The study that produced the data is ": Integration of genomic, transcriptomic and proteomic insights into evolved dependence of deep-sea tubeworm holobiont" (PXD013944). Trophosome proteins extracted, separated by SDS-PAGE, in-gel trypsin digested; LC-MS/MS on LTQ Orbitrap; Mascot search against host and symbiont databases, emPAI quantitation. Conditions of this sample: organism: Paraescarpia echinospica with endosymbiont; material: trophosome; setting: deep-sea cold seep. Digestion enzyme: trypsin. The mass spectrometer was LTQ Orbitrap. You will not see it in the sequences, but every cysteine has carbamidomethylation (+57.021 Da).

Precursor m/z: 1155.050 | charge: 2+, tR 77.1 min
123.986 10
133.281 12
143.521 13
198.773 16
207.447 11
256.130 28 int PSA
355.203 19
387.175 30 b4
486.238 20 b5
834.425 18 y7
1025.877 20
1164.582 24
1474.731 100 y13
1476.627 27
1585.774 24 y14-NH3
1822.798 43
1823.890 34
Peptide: MPSAVGYQPTLAEEMGTLQER isolated at M+1 (confidence 50%); else MPSAVGYQ(+0.98)PTLAEEMGTLQER (confidence 5%); else anything else (confidence 45%)
The extra dalton could be deamidation or an isotope peak.
Neutral mass: 2308.085 Da (M+1 peak)